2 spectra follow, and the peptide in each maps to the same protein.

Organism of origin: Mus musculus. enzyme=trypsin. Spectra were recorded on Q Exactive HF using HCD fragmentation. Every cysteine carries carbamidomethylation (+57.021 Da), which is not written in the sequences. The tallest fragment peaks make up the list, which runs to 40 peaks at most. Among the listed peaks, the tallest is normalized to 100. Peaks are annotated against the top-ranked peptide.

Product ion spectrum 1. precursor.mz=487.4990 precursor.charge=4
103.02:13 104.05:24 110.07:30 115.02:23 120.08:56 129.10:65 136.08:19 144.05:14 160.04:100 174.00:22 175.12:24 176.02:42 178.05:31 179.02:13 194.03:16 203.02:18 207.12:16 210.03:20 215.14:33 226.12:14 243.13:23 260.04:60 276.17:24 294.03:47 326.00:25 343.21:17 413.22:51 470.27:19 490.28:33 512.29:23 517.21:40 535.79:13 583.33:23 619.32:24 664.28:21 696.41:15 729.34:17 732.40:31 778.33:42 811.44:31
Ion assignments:
- 175.12: y1 +R
- 276.17: y2 +T
- 413.22: y3 +H
- 207.12: y3++
- 512.29: y4 +V
- 583.33: y5 +A
- 696.41: y6 +L
- 811.44: y7 +D
- 470.27: y8++ +K
- 535.79: y9++ +M
- 517.21: b4
- 664.28: b5 +F
- 778.33: b6 +N
- 104.05: imm. M
- 110.07: imm. H
- 120.08: imm. F
Assignment: MRNDFNVMKDLAVHTR
Estimated confidence: firm

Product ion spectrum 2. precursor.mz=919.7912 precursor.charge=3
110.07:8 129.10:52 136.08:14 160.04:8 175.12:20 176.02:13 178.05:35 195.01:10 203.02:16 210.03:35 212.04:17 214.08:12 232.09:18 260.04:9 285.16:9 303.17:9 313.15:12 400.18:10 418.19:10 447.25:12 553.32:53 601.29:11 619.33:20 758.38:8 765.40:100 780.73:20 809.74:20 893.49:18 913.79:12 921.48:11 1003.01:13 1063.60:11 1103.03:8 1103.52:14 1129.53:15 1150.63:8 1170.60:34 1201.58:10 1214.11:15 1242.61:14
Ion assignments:
- 175.12: y1 +R
- 553.32: y4 +HIQ
- 765.40: y6 +PD
- 893.49: y7 +K
- 447.25: y7++
- 1063.60: y9 +GL
- 1150.63: y10 +S
- 619.33: y11++ +S
- 758.38: y13++ +YD
- 921.48: y16++ +NVI
- 1003.01: y17++ +Y
- 1214.11: y21++
- 232.09: b3 +SGS
- 418.19: b5 +VS
- 1129.53: b11
- 1242.61: b12 +I
- 1103.03: b21++
- 214.08: b3-H2O
- 313.15: b4-H2O
- 400.18: b5-H2O
- 913.79: p-H2O+++
- 110.07: imm. H
- 136.08: imm. Y
- 1103.52: b21++ 13C
Assignment: SGSVSPTHYNVIYDSSGLKPDHIQR
Estimated confidence: firm

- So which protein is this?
  Piwi-like protein 1 (Piwil1, Q9JMB7).

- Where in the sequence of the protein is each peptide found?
  MRNDFNVMKDLAVHTR (397-412), SGSVSPTHYNVIYDSSGLKPDHIQR (787-811).

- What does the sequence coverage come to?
  41 of the 862 residues, or 5%.